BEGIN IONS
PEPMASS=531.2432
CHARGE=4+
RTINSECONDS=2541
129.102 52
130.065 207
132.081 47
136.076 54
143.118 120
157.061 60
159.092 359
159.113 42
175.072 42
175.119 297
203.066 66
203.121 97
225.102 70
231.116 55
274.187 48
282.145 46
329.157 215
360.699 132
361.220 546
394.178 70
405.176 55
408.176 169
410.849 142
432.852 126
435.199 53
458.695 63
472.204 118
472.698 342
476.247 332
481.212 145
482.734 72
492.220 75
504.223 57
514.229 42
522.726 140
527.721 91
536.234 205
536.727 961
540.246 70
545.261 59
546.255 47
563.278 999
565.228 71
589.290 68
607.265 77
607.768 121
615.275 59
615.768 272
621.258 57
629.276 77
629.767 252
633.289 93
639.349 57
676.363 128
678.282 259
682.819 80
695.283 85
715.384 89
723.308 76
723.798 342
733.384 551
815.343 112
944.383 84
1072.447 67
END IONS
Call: RGDYADHQ[Deamidated]QWMGLSDSVR
Conf.: highly likely, 85%
Alternatives: RGDYADHQQ[Deamidated]WMGLSDSVR (less likely, 15%)
Molecular formula: C89H132N28O31S
Monoisotopic mass: 2120.9334 Da
Precursor mass error: +4.8 ppm
Bond coverage: 14 of 17
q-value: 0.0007
Protein: Gamma-crystallin D (CRYGD, P07320)
Organism: Homo sapiens
Neutral mass: 2120.944 Da
Stretches of unproven order: R1-D3, A5-D6
Ion assignments under the best match: y1 175.119; y2 274.187; y3 361.220; y4 476.247; y5 563.278; y5^2 282.145; y6 676.363; y7 733.384; b3 329.157; b4 492.220; b6 678.282; b7 815.343; b7^2 408.176; b8 944.383; b8^2 472.698; b9 1072.447; b9^2 536.727; b10^2 629.767; b11^2 695.283; b12^2 723.798; y5-NH3 546.255; b9-H2O^2 527.721; b10-NH3^2 621.258; internal SD-CO 175.072; internal SD 203.066; imm. Y 136.076; imm. W 159.092

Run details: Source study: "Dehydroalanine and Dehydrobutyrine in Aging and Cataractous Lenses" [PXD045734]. Sample from Homo sapiens. Conditions of this sample: material: lens fiber cells; extract: urea-insoluble fraction; lens region: cortex. Peptides were generated by digestion with trypsin. The mass spectrometer used was Q Exactive, with HCD as the fragmentation method.